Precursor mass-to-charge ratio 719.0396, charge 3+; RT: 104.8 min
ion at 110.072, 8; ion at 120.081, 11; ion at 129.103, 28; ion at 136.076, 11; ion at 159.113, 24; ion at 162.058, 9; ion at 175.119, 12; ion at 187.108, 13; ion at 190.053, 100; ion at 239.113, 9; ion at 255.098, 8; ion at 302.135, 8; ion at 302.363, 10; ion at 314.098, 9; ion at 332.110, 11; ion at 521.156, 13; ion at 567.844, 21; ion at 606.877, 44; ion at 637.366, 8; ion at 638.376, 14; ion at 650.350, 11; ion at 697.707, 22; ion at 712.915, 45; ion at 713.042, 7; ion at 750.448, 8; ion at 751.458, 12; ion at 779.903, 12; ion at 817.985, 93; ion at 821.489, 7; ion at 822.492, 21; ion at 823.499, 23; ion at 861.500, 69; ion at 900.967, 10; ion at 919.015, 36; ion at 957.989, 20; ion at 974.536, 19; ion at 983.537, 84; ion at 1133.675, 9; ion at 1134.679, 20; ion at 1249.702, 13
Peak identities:
ion	m/z
y1	175.119
y10 2+	606.877
y12 2+	712.915
y14 2+	817.985
y15 2+	861.500
y16 2+	919.015
y17 2+	983.537
b1	190.053
b4	521.156
y17-H2O 2+	974.536
b2-CH4SO	255.098
a1	162.058
p-CH4SO 3+	697.707
p-H2O 3+	713.042
internal EDS-H2O	314.098
internal EDS	332.110
Peptide: [Acetyl]-M[Oxidation]EDSPLPDLRDIELKLGR (0.90)
Mods: acetylation on the N-terminus and oxidation on M1
Molecular formula: C92H155N25O32S
Theoretical neutral mass: 2154.0991 Da
Precursor error: -1.0 ppm
Share of listed intensity explained: 64%
Protein's organism: Homo sapiens
Neutral mass: 2154.097 Da
Residues whose order the peaks leave open: P5-L6, P7-D8, L9-G17

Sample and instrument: Taxon: Homo sapiens. Recorded for this sample: material: cultured breast cancer cells. Cleaved with trypsin. Frag. method: HCD.